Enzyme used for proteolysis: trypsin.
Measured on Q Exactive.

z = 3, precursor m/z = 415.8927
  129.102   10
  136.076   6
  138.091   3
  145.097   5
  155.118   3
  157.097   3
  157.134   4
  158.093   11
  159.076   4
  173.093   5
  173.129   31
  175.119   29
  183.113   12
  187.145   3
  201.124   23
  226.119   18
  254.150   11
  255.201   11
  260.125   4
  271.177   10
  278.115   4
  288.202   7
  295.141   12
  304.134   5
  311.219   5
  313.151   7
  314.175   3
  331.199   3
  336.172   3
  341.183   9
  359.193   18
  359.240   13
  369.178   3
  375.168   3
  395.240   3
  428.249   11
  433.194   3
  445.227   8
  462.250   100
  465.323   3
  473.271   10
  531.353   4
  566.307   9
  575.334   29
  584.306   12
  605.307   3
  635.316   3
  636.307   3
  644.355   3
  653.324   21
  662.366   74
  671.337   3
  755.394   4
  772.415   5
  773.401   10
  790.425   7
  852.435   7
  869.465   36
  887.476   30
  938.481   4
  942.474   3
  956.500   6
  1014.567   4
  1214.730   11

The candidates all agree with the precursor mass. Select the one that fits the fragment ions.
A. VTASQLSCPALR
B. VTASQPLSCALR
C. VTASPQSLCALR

Final answer: C, VTASPQSLCALR. How many b and y ions does each candidate match? 6 for A, 9 for B and 12 for C.

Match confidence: confident
Identified fragments:
| m/z | ion |
|---|---|
| 145.097 | TA-CO internal |
| 158.093 | y1-NH3 |
| 159.076 | AS internal |
| 173.093 | TA internal |
| 173.129 | a2 |
| 175.119 | y1 |
| 183.113 | b2-H2O |
| 201.124 | b2 |
| 226.119 | PQ internal |
| 254.150 | b3-H2O |
| 260.125 | TAS internal |
| 271.177 | y2-NH3 |
| 288.202 | y2 |
| 295.141 | SPQ-H2O internal |
| 304.134 | SLC internal |
| 313.151 | SPQ internal |
| 331.199 | a4 |
| 341.183 | b4-H2O |
| 359.193 | b4 |
| 359.240 | y3 |
| 375.168 | SLCA internal |
| 445.227 | y4-NH3 |
| 462.250 | y4 |
| 575.334 | y5 |
| 584.306 | b6 |
| 644.355 | y6-H2O |
| 653.324 | b7-H2O |
| 662.366 | y6 |
| 671.337 | b7 |
| 772.415 | y7-H2O |
| 773.401 | y7-NH3 |
| 790.425 | y7 |
| 869.465 | y8-H2O |
| 887.476 | y8 |
| 956.500 | y9-H2O |